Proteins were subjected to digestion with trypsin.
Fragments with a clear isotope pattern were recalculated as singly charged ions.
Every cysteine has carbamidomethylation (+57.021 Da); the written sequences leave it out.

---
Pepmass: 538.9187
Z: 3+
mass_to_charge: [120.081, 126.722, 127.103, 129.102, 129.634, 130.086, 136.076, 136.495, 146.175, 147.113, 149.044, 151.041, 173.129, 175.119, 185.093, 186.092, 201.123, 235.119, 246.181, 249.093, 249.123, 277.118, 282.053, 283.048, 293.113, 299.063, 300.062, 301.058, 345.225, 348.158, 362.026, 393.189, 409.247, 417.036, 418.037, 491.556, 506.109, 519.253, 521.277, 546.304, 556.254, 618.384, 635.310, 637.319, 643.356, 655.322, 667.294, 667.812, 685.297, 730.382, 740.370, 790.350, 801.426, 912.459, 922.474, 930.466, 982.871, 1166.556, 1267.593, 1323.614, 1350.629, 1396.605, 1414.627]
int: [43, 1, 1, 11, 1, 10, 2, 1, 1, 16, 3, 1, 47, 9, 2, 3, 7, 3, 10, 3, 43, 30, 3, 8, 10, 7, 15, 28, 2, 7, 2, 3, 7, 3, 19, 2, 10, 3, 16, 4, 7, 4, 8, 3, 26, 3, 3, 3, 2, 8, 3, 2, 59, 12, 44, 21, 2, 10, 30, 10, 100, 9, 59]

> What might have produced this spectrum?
{"TVM(ox)TEDERYEAVR": "99%"}

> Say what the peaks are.
1350.629 y11-CH4SO, 1414.627 y11, 173.129 a2, 922.474 y7, 1267.593 y10, 1396.605 y11-H2O, 175.119 y1, 201.123 b2, 348.158 b3, 519.253 y8++, 345.225 y3, 136.076 Y immonium

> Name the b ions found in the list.
b2 and b3.

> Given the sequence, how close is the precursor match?
The m/z should be 538.9191 in theory, so the error is -0.8 ppm.

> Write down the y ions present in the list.
y1, y3, y7, y8, y10 and y11.

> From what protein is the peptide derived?
choline-phosphate cytidylyltransferase (LOC118262810, A0A9R0EX32, Spodoptera frugiperda), residues 135 to 147; the same sequence is also encoded elsewhere (other genes: 2).